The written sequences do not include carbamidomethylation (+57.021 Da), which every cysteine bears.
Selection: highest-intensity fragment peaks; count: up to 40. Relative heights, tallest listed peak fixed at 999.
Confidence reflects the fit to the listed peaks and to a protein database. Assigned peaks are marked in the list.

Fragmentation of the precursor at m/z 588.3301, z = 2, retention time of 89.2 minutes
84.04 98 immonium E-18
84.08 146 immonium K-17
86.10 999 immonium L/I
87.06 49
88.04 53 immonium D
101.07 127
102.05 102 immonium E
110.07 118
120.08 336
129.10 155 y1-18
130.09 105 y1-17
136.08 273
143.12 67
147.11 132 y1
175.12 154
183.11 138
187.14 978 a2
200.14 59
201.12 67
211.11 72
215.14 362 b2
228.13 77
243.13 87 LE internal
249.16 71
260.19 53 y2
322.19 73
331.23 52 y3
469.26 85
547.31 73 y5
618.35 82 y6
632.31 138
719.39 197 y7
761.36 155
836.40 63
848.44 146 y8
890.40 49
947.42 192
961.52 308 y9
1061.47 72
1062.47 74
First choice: TILETATDAIK
Match confidence: 0.99
Lower-ranked matches: -
Share of listed intensity explained: 62%
Backbone bonds with an ion: 8 of 10
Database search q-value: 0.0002
Protein: Choline transporter-like protein (MEDL_68631, A0A8S3VKY0)
Taxon: Mytilus edulis
Measured neutral mass: 1174.646 Da
Order not shown by the fragments: T1-I2, T7-D8

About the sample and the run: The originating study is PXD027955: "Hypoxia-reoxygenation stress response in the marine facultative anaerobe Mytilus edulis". Sample origin: Mytilus edulis. Experimental condition: material: digestive gland mitochondria; extract: phosphoprotein enrichment; treatment: normoxic control. Enzyme: trypsin. Instrument: Q Exactive.